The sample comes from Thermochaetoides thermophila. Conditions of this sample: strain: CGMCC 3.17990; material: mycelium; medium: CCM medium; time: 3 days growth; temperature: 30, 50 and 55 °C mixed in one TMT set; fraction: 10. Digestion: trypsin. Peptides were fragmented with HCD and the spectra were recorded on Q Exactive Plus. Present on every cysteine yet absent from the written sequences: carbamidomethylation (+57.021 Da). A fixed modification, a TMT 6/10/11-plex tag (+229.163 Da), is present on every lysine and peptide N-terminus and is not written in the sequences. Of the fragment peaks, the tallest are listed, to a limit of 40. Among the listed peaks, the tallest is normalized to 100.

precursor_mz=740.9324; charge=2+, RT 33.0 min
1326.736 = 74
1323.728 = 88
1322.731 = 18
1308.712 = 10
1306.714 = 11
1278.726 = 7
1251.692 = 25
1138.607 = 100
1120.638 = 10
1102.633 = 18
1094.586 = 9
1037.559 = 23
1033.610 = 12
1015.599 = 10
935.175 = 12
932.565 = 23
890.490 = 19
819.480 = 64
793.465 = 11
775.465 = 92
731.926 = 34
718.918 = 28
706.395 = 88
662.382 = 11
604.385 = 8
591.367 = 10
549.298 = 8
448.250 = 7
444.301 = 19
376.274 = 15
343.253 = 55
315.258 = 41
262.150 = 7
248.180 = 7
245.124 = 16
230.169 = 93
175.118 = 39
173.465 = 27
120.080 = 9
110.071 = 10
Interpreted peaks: 175.12 is y1, 262.15 is y2, 448.25 is y4, 549.30 is y5, 662.38 is y6, 775.47 is y7, 890.49 is y8, 1037.56 is y9, 1138.61 is y10, 343.25 is b1, 444.30 is b2, 591.37 is b3, 706.40 is b4, 819.48 is b5, 932.57 is b6, 1033.61 is b7, 1120.64 is b8, 245.12 is y2-NH3, 1015.60 is b7-H2O, 1102.63 is b8-H2O, 315.26 is a1, 731.93 is prec-H2O^2+, 120.08 is imm(F), 230.17 is whole tag
Assignment: ITFDLLTSVSR - 99%
Molecular formula: C64[13C]4H114N15[15N]O20
Intensity explained: 69%
Backbone bonds with an ion: 10 of 10
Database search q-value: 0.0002
Protein match: Electron transfer flavoprotein-ubiquinone oxidoreductase (CTHT_0042730, G0SAL7)
Measured neutral mass: 1479.850 Da
Order not fixed by the main ion series: none